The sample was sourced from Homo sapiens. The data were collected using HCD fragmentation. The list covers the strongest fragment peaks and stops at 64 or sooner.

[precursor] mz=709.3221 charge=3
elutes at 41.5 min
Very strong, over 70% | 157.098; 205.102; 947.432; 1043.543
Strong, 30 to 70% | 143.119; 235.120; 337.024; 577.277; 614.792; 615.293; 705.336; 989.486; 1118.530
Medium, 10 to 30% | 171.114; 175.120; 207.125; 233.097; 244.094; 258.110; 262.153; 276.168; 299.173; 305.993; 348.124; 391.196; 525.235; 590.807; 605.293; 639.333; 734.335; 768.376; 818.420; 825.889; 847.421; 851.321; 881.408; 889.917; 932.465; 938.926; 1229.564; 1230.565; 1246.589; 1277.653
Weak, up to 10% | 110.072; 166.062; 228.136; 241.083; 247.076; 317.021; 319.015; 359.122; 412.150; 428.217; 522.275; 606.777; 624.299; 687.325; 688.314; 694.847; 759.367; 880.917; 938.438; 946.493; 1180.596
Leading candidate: TMDQDEEPHPVLEAEETR, probability 99%
PTMs: none
Molecular formula: C87H136N24O36S
Calculated mass: 2124.9270 Da
From protein: F-box only protein 42 (FBXO42, Q6P3S6)
Protein positions: 25-42
Residues the ladder does not order: T1-M2, A14-E16
Matched peaks: y1 at 175.120, y2 at 276.168, y5 at 605.293, y6 at 734.335, y7 at 847.421, y8 at 946.493, y9 at 1043.543, y9 2+ at 522.275, y10 at 1180.596, y10 2+ at 590.807, y11 at 1277.653, y11 2+ at 639.333, y13 2+ at 768.376, y14 2+ at 825.889, y15 2+ at 889.917, y16 2+ at 947.432, b2 at 233.097, b3 at 348.124, y12-H2O 2+ at 694.847, y13-H2O 2+ at 759.367, y15-H2O 2+ at 880.917, y15-NH3 2+ at 881.408, y16-NH3 2+ at 938.926, a2 at 205.102, internal PH-CO at 207.125, internal PH at 235.120, internal DQ at 244.094, internal MD at 247.076, internal DQD at 359.122, immonium H at 110.072
Another precursor seems to contribute: AVQEGNIQWESR/2 at m/z 708.85, with b2 at 171.114, y2 at 262.153, b3 at 299.173, y3 at 391.196, b4 at 428.217, y4 at 577.277, y5 at 705.336, y6 at 818.420, y7 at 932.465, y8 at 989.486, y9 at 1118.530, y10 at 1246.589